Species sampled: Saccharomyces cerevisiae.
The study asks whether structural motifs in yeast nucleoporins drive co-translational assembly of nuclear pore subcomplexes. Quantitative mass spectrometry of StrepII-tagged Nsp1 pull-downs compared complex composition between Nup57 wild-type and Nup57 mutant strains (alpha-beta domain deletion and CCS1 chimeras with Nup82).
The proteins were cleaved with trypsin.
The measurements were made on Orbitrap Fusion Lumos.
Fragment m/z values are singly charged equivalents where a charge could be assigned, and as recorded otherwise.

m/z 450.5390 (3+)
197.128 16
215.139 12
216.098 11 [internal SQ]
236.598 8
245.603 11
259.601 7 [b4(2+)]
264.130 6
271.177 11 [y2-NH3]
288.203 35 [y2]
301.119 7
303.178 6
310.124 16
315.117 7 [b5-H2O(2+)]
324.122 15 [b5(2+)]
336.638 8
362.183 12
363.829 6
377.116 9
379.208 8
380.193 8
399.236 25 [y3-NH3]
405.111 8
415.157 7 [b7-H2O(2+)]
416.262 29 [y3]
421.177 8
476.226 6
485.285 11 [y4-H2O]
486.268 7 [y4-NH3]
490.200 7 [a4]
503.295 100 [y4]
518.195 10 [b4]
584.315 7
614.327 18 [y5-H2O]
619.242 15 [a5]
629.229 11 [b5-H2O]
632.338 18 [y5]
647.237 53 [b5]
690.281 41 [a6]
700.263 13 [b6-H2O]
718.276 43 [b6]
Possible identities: {"EIHNEAESQLR with an aluminium ion in place of three protons (+23.958 Da) (unlocalised)": 0.90}